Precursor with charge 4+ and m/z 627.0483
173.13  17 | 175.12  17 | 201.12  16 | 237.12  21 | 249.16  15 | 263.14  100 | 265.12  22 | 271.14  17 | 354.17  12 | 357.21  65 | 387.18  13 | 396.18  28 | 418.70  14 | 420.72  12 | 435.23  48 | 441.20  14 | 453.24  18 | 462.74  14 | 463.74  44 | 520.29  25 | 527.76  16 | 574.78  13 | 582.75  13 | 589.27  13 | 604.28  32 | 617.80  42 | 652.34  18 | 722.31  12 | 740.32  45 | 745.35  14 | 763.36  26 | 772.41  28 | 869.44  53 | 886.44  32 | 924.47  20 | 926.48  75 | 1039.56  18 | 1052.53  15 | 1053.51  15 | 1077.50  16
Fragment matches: none
Peptide: no peptide assigned

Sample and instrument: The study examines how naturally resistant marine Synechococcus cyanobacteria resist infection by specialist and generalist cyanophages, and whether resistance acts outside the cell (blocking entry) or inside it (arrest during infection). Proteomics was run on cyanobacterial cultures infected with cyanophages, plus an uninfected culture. Conditions of this sample: organism: Synechococcus; treatment: cyanophage infection. Digestion protease: trypsin. Spectra from Q Exactive, fragmentation method HCD.